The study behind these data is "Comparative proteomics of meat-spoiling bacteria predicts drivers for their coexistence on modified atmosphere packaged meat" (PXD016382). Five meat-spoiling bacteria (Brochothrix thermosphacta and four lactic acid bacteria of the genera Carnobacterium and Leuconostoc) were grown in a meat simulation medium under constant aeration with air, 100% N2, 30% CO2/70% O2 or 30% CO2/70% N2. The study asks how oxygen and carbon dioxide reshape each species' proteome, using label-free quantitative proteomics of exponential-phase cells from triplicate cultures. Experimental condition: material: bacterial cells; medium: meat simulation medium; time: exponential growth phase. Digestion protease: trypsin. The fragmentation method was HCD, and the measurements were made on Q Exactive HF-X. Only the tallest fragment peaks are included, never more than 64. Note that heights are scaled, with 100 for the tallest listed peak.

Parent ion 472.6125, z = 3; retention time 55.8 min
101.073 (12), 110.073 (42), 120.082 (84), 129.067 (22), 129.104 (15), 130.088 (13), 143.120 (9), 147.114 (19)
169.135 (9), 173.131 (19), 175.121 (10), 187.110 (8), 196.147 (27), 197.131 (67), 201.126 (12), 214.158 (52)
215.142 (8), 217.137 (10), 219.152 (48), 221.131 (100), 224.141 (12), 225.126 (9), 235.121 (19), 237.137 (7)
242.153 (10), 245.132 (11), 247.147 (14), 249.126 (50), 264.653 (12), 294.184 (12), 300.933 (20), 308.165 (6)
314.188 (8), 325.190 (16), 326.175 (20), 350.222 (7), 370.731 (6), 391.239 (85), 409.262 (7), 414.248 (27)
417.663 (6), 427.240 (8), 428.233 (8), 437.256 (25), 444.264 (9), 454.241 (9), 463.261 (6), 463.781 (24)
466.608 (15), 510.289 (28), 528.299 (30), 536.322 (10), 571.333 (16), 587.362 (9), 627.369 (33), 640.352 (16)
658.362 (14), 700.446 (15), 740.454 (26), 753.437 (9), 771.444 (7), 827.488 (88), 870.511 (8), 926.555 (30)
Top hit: QITFVSLVHPFK, 99%
Chemical formula: C69H106N16O16; Theoretical neutral mass: 1414.7973 Da; Error: +13.0 ppm; Bonds covered: 9 of 11; Precursor neutral mass: 1414.816 Da; Residues whose order the peaks leave open: Q1-I2, T3-F4
Fragment ions: 101.073 -> a_1; 110.073 -> imm H; 120.082 -> imm F; 129.104 -> y_1-18; 130.088 -> y_1-17; 147.114 -> y_1; 173.131 -> int SL-28; 187.110 -> int VS; 197.131 -> int IT-18; 201.126 -> int SL; 214.158 -> a_2; 215.142 -> int IT; 217.137 -> int PF-28; 219.152 -> int FV-28; 221.131 -> int TF-28; 224.141 -> b_2-18; 225.126 -> b_2-17; 235.121 -> int HP; 237.137 -> int VH; 242.153 -> b_2; 245.132 -> int PF; 247.147 -> int FV; 249.126 -> int TF; 264.653 -> y_4(2+); 294.184 -> y_2; 314.188 -> y_5(2+); 325.190 -> b_3-18; 326.175 -> b_3-17; 350.222 -> int LVH; 370.731 -> y_6(2+); 391.239 -> y_3; 414.248 -> y_7(2+); 437.256 -> int SLVH; 463.781 -> y_8(2+); 466.608 -> p-18(3+); 510.289 -> y_4-18; 528.299 -> y_4; 571.333 -> b_5-18; 627.369 -> y_5; 658.362 -> b_6-18; 740.454 -> y_6; 771.444 -> b_7-18; 827.488 -> y_7; 870.511 -> b_8-18; 926.555 -> y_8